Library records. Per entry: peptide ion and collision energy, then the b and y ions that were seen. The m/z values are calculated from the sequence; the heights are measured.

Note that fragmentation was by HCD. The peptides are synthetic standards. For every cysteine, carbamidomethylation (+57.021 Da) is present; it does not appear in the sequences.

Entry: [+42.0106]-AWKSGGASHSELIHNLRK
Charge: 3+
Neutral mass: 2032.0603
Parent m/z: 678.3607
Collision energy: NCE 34
147.113 | 11.0 "y1"
300.134 | 6.0 "b2"
303.214 | 5.0 "y2"
334.204 | 9.0 "y5^2+"
390.746 | 3.0 "y6^2+"
416.298 | 5.0 "y3"
447.288 | 3.0 "y7^2+"
462.720 | 4.0 "b9^2+"
506.236 | 5.0 "b10^2+"
515.261 | 8.0 "b4"
530.341 | 13.0 "y4"
555.325 | 4.0 "y9^2+"
570.757 | 12.0 "b11^2+"
623.854 | 11.0 "y10^2+"
627.299 | 7.0 "b12^2+"
667.400 | 37.0 "y5"
702.889 | 4.0 "y12^2+"
731.400 | 8.0 "y13^2+"
759.910 | 32.0 "y14^2+"
780.484 | 21.0 "y6"
787.373 | 3.0 "b8"
803.426 | 100.0 "y15^2+"
867.474 | 23.0 "y16^2+"
893.568 | 15.0 "y7"
1022.611 | 12.0 "y8"
1109.643 | 24.0 "y9"
1246.702 | 4.0 "y10"

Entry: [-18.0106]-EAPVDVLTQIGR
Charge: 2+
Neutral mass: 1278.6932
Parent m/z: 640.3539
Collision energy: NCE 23
175.119 | 4.0 "y1"
232.140 | 37.0 "y2"
280.129 | 10.0 "b3"
345.224 | 24.0 "y3"
379.198 | 11.0 "b4"
473.283 | 21.0 "y4"
494.225 | 75.0 "b5"
549.319 | 80.0 "y10^2+"
574.331 | 59.0 "y5"
593.293 | 63.0 "b6"
687.415 | 100.0 "y6"
706.377 | 17.0 "b7"
786.483 | 20.0 "y7"
807.425 | 8.0 "b8"
901.510 | 29.0 "y8"
1000.579 | 2.0 "y9"
1048.567 | 6.0 "b10"

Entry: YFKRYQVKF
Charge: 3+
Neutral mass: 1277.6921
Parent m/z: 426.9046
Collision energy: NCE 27
166.086 | 26.0 "y1"
294.181 | 11.0 "y2"
311.139 | 5.5 "b2"
393.250 | 2.7 "y3"
420.740 | 6.8 "y6^2+"
443.732 | 2.7 "b6^2+"
484.787 | 89.1 "y7^2+"
493.266 | 8.2 "b7^2+"
557.314 | 21.9 "b8^2+"
558.322 | 100.0 "y8^2+"
595.335 | 1.4 "b4"
840.473 | 1.4 "y6"
886.457 | 4.1 "b6"
985.525 | 6.8 "b7"

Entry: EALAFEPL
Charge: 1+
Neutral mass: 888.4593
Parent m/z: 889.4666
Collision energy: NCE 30
132.102 | 20.0 "y1"
201.087 | 33.0 "b2"
229.155 | 100.0 "y2"
314.171 | 46.0 "b3"
358.197 | 6.0 "y3"
385.208 | 36.0 "b4"
532.277 | 16.0 "b5"
661.319 | 8.0 "b6"

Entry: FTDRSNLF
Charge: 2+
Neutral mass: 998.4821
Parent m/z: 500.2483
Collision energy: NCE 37
166.086 | 95.0 "y1"
249.123 | 8.0 "b2"
279.170 | 5.0 "y2"
376.190 | 5.0 "y6^2+"
520.251 | 8.0 "b4"
607.283 | 5.0 "b5"
636.346 | 8.0 "y5"
721.326 | 100.0 "b6"
751.373 | 30.0 "y6"
834.410 | 15.0 "b7"
852.421 | 37.0 "y7"

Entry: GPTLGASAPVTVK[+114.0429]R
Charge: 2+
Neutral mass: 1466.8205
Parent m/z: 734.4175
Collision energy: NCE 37
155.081 | 22.0 "b2"
175.119 | 22.0 "y1"
256.129 | 38.0 "b3"
369.213 | 3.0 "b4"
417.257 | 6.0 "y2"
617.373 | 8.0 "y4"
716.441 | 2.0 "y5"
813.494 | 79.0 "y6"
884.531 | 29.0 "y7"
971.563 | 57.0 "y8"
1042.600 | 29.0 "y9"
1099.622 | 100.0 "y10"
1212.706 | 18.0 "y11"
1313.754 | 12.0 "y12"

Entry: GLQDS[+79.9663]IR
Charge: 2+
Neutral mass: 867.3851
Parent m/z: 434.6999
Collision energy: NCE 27
171.113 | 90.0 "b2"
175.119 | 100.0 "y1"
288.203 | 55.0 "y2"
299.171 | 7.0 "b3"
349.647 | 62.0 "y5^2+"
406.189 | 19.0 "y6^2+"
455.201 | 23.0 "y3"
570.228 | 50.0 "y4"
698.287 | 27.0 "y5"

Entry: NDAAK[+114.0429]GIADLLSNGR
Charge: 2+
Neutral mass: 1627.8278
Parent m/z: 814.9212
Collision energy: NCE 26
175.119 | 2.0 "y1"
230.077 | 9.0 "b2"
232.140 | 6.0 "y2"
301.114 | 21.0 "b3"
346.183 | 6.0 "y3"
372.151 | 15.0 "b4"
433.215 | 29.0 "y4"
546.299 | 12.0 "y5"
614.289 | 39.0 "b5"
629.349 | 22.0 "y11^2+"
659.383 | 15.0 "y6"
664.868 | 21.0 "y12^2+"
671.311 | 6.0 "b6"
700.386 | 25.0 "y13^2+"
757.900 | 32.0 "y14^2+"
774.410 | 25.0 "y7"
784.395 | 22.0 "b7"
845.448 | 47.0 "y8"
855.432 | 11.0 "b8"
958.532 | 14.0 "y9"
970.459 | 7.0 "b9"
1015.553 | 100.0 "y10"
1083.543 | 7.0 "b10"
1196.627 | 14.0 "b11"
1257.691 | 23.0 "y11"
1283.659 | 3.0 "b12"
1328.728 | 9.0 "y12"

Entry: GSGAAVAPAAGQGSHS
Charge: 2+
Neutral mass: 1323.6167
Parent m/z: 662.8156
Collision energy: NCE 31
202.082 | 3.0 "b3"
243.109 | 3.0 "y2"
273.119 | 11.0 "b4"
330.141 | 1.0 "y3"
344.156 | 24.0 "b5"
406.188 | 9.0 "y9^2+"
441.707 | 4.0 "y10^2+"
443.225 | 12.0 "b6"
514.262 | 10.0 "b7"
572.242 | 10.0 "y6"
643.279 | 10.0 "y7"
714.317 | 5.0 "y8"
811.369 | 100.0 "y9"
882.406 | 56.0 "y10"
981.475 | 18.0 "y11"
1052.512 | 8.0 "y12"

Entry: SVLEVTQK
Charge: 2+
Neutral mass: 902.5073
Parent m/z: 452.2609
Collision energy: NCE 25
147.113 | 1.0 "y1"
187.108 | 32.0 "b2"
275.171 | 2.0 "y2"
300.192 | 4.0 "b3"
359.211 | 15.0 "y6^2+"
376.219 | 7.0 "y3"
408.745 | 1.0 "y7^2+"
429.234 | 2.0 "b4"
475.287 | 16.0 "y4"
604.330 | 26.0 "y5"
717.414 | 100.0 "y6"

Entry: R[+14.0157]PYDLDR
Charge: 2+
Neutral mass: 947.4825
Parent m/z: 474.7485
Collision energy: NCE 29
175.119 | 100.0 "y1"
268.177 | 9.0 "b2"
389.690 | 20.0 "y6^2+"
403.230 | 65.0 "y3"
546.267 | 79.0 "b4"
659.351 | 12.0 "b5"
681.320 | 9.0 "y5"
774.378 | 78.0 "b6"
778.373 | 30.0 "y6"

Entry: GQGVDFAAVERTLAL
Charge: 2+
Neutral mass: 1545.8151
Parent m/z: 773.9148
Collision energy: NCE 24
132.102 | 9.1 "y1"
186.087 | 74.0 "b2"
203.139 | 42.8 "y2"
243.109 | 53.2 "b3"
316.223 | 10.4 "y3"
342.177 | 57.1 "b4"
417.271 | 7.8 "y4"
457.204 | 29.9 "b5"
565.783 | 6.5 "b11^2+"
573.372 | 35.1 "y5"
603.330 | 1.3 "y11^2+"
604.273 | 24.7 "b6"
616.307 | 37.7 "b12^2+"
652.864 | 3.9 "y12^2+"
672.849 | 70.1 "b13^2+"
675.310 | 28.6 "b7"
681.375 | 3.9 "y13^2+"
702.414 | 76.6 "y6"
708.367 | 77.9 "b14^2+"
745.404 | 3.9 "y14^2+"
746.347 | 20.8 "b8"
801.483 | 64.9 "y7"
845.415 | 14.3 "b9"
872.520 | 96.1 "y8"
943.557 | 72.7 "y9"
974.458 | 6.5 "b10"
1090.625 | 45.5 "y10"
1130.559 | 10.4 "b11"
1205.652 | 100.0 "y11"
1231.607 | 11.7 "b12"
1304.721 | 10.4 "y12"
1344.691 | 15.6 "b13"
1361.742 | 36.4 "y13"
1415.728 | 2.6 "b14"